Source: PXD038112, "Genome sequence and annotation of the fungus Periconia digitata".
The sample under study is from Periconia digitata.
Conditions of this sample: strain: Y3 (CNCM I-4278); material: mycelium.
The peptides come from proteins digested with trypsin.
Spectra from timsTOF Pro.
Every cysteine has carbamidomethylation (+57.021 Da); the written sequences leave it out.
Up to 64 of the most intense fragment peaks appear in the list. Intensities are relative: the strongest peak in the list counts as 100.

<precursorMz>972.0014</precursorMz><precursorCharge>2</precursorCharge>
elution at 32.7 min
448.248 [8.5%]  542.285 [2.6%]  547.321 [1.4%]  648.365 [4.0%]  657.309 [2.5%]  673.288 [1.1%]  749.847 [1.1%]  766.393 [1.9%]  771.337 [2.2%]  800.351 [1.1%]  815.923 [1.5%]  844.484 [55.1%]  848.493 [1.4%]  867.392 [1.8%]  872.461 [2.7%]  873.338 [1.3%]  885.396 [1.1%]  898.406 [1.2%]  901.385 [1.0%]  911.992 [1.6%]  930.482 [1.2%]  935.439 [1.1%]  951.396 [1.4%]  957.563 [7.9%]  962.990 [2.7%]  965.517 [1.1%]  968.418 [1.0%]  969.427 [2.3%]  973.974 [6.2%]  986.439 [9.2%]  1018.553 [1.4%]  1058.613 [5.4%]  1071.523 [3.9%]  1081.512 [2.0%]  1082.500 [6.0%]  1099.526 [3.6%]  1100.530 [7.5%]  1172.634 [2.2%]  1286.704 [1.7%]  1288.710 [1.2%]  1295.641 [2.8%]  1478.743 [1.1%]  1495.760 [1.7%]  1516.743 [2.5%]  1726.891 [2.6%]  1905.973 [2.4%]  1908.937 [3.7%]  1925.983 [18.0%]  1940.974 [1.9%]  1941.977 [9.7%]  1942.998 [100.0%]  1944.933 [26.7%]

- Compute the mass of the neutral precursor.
  The neutral mass is 1941.988 Da, from (m/z − 1.00728) × 2.

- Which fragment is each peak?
  448.25	y4+
542.29	b5+
547.32	y5+
648.37	y6+
657.31	b6+
771.34	b7+
844.48	y8+
867.39	b8-H2O+
885.40	b8+
957.56	y9+
962.99	precursor-H2O++
968.42	b9-H2O+
969.43	b9-NH3+
986.44	b9+
1058.61	y10+
1071.52	a10+
1081.51	b10-H2O+
1082.50	b10-NH3+
1099.53	b10+
1286.70	y12+
1295.64	b12+
1478.74	b14-NH3+
1495.76	b14+
1516.74	y14+
1943.00	precursor+

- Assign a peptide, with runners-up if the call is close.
  * AELLDDNNTLPVTVSSVR (prob. 99%)